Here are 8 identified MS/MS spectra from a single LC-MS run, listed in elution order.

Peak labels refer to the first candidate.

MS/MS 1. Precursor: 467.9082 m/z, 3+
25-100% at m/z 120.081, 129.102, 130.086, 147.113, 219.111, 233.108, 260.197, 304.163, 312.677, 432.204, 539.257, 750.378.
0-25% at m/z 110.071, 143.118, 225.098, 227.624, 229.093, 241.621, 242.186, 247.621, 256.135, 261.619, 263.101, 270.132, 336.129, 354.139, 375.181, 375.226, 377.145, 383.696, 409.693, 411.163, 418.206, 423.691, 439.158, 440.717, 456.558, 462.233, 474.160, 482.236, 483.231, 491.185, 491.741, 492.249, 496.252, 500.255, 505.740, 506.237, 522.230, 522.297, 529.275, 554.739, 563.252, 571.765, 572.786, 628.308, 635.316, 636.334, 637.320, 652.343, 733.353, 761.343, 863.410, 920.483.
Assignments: 147.113 y1 +K | 260.197 y2 +L | 375.226 y3 +D | 522.297 y4 +F | 636.334 y5 +N | 750.378 y6 +N | 920.483 y8 +GI | 529.275 y9++ +H | 572.786 y10++ +S | 482.236 b4 | 241.621 b4++ | 539.257 b5 +G | 270.132 b5++ | 652.343 b6 +I | 383.696 b7++ +N | 440.717 b8++ +N | 571.765 b10++ +FD | 628.308 b11++ +L | 129.102 y1-H2O | 130.086 y1-NH3 | 242.186 y2-H2O | 733.353 y6-NH3 | 233.108 b4-NH3++ | 522.230 b5-NH3 | 261.619 b5-NH3++ | 635.316 b6-NH3 | 375.181 b7-NH3++ | 432.204 b8-NH3++ | 505.740 b9-NH3++ | 563.252 b10-NH3++ | 462.233 precursor-NH3+++ | 225.098 int. SH | 229.093 int. NN | 263.101 int. FD | 336.129 int. ESH-H2O | 354.139 int. ESH | 377.145 int. NFD | 411.163 int. ESHG | 491.185 int. NNFD | 110.071 imm H | 120.081 imm F | 506.237 b9-NH3++ iso1
Call: KESHGINNFDLK - 0.99
Measured neutral mass: 1400.703 Da

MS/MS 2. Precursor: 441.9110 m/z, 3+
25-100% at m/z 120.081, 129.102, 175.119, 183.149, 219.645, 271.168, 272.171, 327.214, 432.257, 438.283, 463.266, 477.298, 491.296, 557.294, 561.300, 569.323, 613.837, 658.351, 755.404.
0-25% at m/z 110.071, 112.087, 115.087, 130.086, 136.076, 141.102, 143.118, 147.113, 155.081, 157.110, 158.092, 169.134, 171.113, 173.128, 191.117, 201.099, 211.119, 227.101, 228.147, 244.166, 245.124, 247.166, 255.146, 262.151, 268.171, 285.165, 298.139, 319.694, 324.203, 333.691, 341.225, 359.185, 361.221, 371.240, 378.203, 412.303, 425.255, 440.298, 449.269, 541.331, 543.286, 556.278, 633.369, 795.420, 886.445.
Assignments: 175.119 y1 +R | 262.151 y2 +S | 361.221 y3 +V | 432.257 y4 +A | 561.300 y5 +E | 658.351 y6 +P | 755.404 y7 +P | 378.203 y7++ | 886.445 y8 +M | 557.294 y10++ +AR | 613.837 y11++ +L | 438.283 b4 | 219.645 b4++ | 569.323 b5 +M | 285.165 b5++ | 333.691 b6++ +P | 157.110 y1-H2O | 158.092 y1-NH3 | 245.124 y2-NH3 | 543.286 y5-H2O | 183.149 a2 | 541.331 a5 | 143.118 int. AV-CO | 171.113 int. AV | 227.101 int. PE | 228.147 int. AR | 298.139 int. PEA | 359.185 int. ARM | 112.087 imm R-NH3
Call: PLARMPPEAVSR - 0.99
Measured neutral mass: 1322.711 Da

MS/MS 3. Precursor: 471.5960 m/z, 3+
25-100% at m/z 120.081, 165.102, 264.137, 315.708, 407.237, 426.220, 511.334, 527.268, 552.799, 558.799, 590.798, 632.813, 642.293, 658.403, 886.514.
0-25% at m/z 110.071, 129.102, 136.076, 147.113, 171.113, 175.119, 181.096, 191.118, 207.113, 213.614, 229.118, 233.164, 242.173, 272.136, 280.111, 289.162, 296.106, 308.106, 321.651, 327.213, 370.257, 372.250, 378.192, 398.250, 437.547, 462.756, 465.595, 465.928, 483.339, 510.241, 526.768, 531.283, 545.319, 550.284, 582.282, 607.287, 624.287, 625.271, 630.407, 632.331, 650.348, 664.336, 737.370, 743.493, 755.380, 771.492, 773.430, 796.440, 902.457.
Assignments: 175.119 y1 +R | 289.162 y2 +N | 426.220 y3 +H | 213.614 y3++ | 527.268 y4 +T | 264.137 y4++ | 642.293 y5 +D | 321.651 y5++ | 755.380 y6 +I | 378.192 y6++ | 650.348 y11++ | 171.113 b2 +LG | 327.213 b3 +R | 398.250 b4 +A | 511.334 b5 +I | 658.403 b6 +F | 771.492 b7 +I | 886.514 b8 +D | 272.136 y2-NH3 | 510.241 y4-NH3 | 624.287 y5-H2O | 625.271 y5-NH3 | 737.370 y6-H2O | 191.118 b4-NH3++ | 370.257 a4 | 483.339 a5 | 630.407 a6 | 743.493 a7 | 465.595 precursor-H2O+++ | 229.118 int. ID | 110.071 imm H | 120.081 imm F | 465.928 precursor-H2O+++ iso1
Call: LGRAIFIDTHNR - 0.99
Measured neutral mass: 1411.766 Da

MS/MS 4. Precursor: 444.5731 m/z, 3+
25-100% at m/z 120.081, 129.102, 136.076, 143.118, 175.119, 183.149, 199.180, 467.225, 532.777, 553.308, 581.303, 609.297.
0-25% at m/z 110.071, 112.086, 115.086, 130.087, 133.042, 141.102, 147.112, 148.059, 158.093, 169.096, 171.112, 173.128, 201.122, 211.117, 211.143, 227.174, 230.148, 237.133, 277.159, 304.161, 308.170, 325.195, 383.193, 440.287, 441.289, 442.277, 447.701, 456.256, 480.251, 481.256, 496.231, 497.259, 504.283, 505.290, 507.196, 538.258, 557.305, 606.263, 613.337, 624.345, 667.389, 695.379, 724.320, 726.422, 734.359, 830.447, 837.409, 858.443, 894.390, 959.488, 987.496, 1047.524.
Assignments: 175.119 y1 +R | 304.161 y2 +E | 467.225 y3 +Y | 538.258 y4 +A | 609.297 y5 +A | 724.320 y6 +D | 837.409 y7 +I | 497.259 y8++ +R | 532.777 y9++ +A | 581.303 y10++ +P | 171.112 b2 +GL | 158.093 y1-NH3 | 1047.524 y9-NH3 | 143.118 a2 | 141.102 int. PA-CO | 169.096 int. PA | 183.149 int. LP-CO | 211.143 int. LP | 456.256 int. ARID | 553.308 int. PARID | 624.345 int. PARIDA | 112.086 imm R-NH3 | 136.076 imm Y
Call: GLPARIDAAYER - 0.99
Measured neutral mass: 1330.697 Da

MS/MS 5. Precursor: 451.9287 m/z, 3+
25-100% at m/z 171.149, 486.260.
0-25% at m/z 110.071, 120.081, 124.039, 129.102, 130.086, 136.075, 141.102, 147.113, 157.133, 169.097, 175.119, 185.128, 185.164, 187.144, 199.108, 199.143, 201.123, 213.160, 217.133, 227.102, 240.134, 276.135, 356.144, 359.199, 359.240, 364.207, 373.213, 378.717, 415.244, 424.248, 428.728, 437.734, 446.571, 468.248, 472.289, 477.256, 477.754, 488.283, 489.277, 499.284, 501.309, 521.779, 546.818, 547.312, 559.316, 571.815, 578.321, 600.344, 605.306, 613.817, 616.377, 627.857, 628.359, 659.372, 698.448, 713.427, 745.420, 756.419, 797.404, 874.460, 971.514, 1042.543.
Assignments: 175.119 y1 +R | 359.240 y3 +AL | 488.283 y4 +E | 616.377 y5 +K | 745.420 y6 +E | 373.213 y6++ | 874.460 y7 +E | 437.734 y7++ | 971.514 y8 +P | 486.260 y8++ | 1042.543 y9 +A | 521.779 y9++ | 578.321 y10++ +L | 627.857 y11++ +V | 199.143 b2 +VV | 364.207 y6-H2O++ | 428.728 y7-H2O++ | 477.256 y8-H2O++ | 171.149 a2 | 141.102 int. AP-CO | 157.133 int. LA-CO | 169.097 int. AP | 185.128 int. LA | 185.164 int. VL-CO | 199.108 int. PE-CO | 213.160 int. VL | 227.102 int. PE | 356.144 int. PEE | 477.754 y8-H2O++ iso1
Call: VVLAPEEKEALR - 0.99
Measured neutral mass: 1352.764 Da

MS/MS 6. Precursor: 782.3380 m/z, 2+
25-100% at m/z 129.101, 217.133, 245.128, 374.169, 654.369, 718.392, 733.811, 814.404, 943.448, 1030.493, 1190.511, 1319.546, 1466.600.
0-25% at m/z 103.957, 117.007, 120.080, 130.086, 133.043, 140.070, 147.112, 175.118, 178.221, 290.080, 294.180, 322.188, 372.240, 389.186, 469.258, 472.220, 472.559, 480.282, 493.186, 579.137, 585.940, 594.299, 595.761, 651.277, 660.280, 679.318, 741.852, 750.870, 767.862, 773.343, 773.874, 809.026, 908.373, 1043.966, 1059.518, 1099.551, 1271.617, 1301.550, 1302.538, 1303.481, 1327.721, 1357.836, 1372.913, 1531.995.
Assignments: 175.118 y1 +R | 322.188 y2 +F | 469.258 y3 +F | 654.369 y5 +GK | 814.404 y6 +C[Carbamidomethyl] | 943.448 y7 +E | 472.220 y7++ | 1030.493 y8 +S | 1190.511 y9 +C[Carbamidomethyl] | 595.761 y9++ | 1319.546 y10 +E | 660.280 y10++ | 1466.600 y11 +F | 733.811 y11++ | 245.128 b2 +PF | 374.169 b3 +E | 1301.550 y10-H2O | 1302.538 y10-NH3 | 651.277 y10-H2O++ | 217.133 a2 | 773.343 precursor-H2O++ | 290.080 int. EC[Carbamidomethyl] | 120.080 imm F | 133.043 imm C(cam)
Call: PFEC[Carbamidomethyl]SEC[Carbamidomethyl]GKFFR - 0.99
Measured neutral mass: 1562.661 Da

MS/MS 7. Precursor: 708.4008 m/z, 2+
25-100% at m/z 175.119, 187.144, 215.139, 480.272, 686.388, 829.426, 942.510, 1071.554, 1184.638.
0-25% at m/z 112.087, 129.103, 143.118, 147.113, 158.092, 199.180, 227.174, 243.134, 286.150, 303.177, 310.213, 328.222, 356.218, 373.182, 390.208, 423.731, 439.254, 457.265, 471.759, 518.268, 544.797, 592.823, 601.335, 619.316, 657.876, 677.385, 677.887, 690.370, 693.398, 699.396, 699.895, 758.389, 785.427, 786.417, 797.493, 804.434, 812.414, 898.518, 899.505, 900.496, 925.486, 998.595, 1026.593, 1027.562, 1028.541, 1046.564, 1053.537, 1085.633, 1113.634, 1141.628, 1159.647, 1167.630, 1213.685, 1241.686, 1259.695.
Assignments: 175.119 y1 +R | 303.177 y2 +Q | 390.208 y3 +S | 518.268 y4 +Q | 619.316 y5 +T | 423.731 y7++ +AR | 480.272 y8++ +L | 544.797 y9++ +E | 601.335 y10++ +L | 657.876 y11++ +L | 215.139 b2 +TL | 328.222 b3 +L | 457.265 b4 +E | 797.493 b7 +LAR | 1026.593 b9 +TQ | 1113.634 b10 +S | 1241.686 b11 +Q | 158.092 y1-NH3 | 286.150 y2-NH3 | 373.182 y3-NH3 | 758.389 y6-NH3 | 829.426 y7-NH3 | 942.510 y8-NH3 | 471.759 y8-NH3++ | 1071.554 y9-NH3 | 1184.638 y10-NH3 | 592.823 y10-NH3++ | 310.213 b3-H2O | 439.254 b4-H2O | 187.144 a2 | 998.595 a9 | 1085.633 a10 | 1213.685 a11 | 699.396 precursor-H2O++ | 699.895 precursor-NH3++ | 199.180 int. LL-CO | 227.174 int. LL | 243.134 int. LE | 356.218 int. LLE | 112.087 imm R-NH3
Call: TLLELARTQSQR - 0.99
Measured neutral mass: 1414.787 Da

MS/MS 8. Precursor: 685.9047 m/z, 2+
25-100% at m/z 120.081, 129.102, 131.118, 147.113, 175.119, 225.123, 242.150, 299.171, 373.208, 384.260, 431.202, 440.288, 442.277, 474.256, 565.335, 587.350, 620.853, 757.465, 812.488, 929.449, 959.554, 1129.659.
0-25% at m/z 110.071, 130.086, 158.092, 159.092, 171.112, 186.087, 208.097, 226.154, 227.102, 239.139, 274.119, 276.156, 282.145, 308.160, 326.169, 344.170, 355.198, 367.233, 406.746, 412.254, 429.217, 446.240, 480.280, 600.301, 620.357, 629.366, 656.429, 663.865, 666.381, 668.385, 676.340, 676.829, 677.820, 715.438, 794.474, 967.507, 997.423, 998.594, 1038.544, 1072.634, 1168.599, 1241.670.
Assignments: 147.113 y1 +K | 276.156 y2 +E | 373.208 y3 +P | 474.256 y4 +T | 715.438 y6 +KI | 812.488 y7 +P | 406.746 y7++ | 959.554 y8 +F | 480.280 y8++ | 1072.634 y9 +I | 1129.659 y10 +G | 565.335 y10++ | 629.366 y11++ +Q | 242.150 b2 +LQ | 299.171 b3 +G | 412.254 b4 +I | 998.594 b9 | 129.102 y1-H2O | 130.086 y1-NH3 | 355.198 y3-H2O | 794.474 y7-H2O | 620.357 y11-H2O++ | 620.853 y11-NH3++ | 225.123 b2-NH3 | 282.145 b3-NH3 | 384.260 a4 | 158.092 int. QG-CO | 171.112 int. GI | 186.087 int. QG | 226.154 int. PK | 227.102 int. PE | 440.288 int. PKIT | 446.240 int. QGIF | 666.381 int. PKITPE | 120.081 imm F
Call: LQGIFPKITPEK - 0.99
Measured neutral mass: 1369.795 Da

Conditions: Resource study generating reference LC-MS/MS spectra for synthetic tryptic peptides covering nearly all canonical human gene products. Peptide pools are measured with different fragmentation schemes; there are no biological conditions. Fragmentation mode: HCD. Origin: chemical peptide synthesis.